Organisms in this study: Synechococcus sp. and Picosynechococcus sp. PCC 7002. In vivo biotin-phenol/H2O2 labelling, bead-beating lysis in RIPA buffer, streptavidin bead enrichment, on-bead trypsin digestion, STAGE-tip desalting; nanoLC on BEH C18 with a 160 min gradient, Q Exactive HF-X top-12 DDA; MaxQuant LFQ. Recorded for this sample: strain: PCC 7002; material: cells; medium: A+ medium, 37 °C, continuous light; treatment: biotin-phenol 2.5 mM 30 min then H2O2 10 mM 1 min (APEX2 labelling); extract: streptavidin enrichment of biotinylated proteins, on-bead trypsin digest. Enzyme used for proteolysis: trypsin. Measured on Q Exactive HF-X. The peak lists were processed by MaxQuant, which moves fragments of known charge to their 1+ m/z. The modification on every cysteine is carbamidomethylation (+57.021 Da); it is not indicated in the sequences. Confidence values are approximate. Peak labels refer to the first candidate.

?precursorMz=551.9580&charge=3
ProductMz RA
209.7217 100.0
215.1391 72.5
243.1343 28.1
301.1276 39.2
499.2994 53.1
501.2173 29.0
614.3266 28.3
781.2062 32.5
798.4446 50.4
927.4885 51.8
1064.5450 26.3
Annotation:
499.2994	y4
614.3266	y5 +D
798.4446	y7 +AI
927.4885	y8 +E
1064.5450	y9 +H
215.1391	LE-CO internal
243.1343	LE internal
301.1276	YH internal
What it could be: {"ALELYHEAIDLNPR": 0.90}
PTMs: none; Formula: C74H116N20O23; Precursor error: -0.0 ppm; Cleavages seen: 5 of 13; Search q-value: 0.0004; From protein: Photosystem I assembly protein Ycf3 (ycf3, B1XNN2); Order taken from the database: A1-Y5, A8-I9, L11-R14